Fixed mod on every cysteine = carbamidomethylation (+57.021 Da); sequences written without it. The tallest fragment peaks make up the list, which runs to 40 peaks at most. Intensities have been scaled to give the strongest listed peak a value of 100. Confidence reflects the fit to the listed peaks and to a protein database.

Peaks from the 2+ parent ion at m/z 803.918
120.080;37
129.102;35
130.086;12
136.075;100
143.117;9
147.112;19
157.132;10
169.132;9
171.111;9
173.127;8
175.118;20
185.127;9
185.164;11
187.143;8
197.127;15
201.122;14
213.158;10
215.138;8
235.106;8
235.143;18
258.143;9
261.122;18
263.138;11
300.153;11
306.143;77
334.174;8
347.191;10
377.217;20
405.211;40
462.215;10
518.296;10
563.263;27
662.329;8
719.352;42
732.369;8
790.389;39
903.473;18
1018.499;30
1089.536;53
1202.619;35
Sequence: AAYVIADIAGVTDAEK [0.99]
Formula: C71H115N17O25
Calculated monoisotopic mass: 1605.8250 Da
Intensity explained: 84%
Bonds covered: 12 of 15
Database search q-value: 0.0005
Measured neutral mass: 1605.821 Da
What each peak is: 129.102 y1-H2O, 130.086 y1-NH3, 136.075 imm Y, 147.112 y1, 157.132 internal IA-CO, 173.127 internal VT-CO, 185.127 internal IA, 185.164 internal VI-CO, 201.122 internal VT, 213.158 internal VI, 235.106 internal AY, 235.143 internal YV-CO, 258.143 y2-H2O, 263.138 internal YV, 300.153 internal IAD, 306.143 b3, 334.174 internal AYV, 347.191 y3, 377.217 a4, 405.211 b4, 462.215 y4, 518.296 b5, 563.263 y5, 662.329 y6, 719.352 y7, 790.389 y8, 903.473 y9, 1018.499 y10, 1089.536 y11, 1202.619 y12

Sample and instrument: enzyme=trypsin. Instrument used: Q Exactive Plus. Fragmentation used: HCD.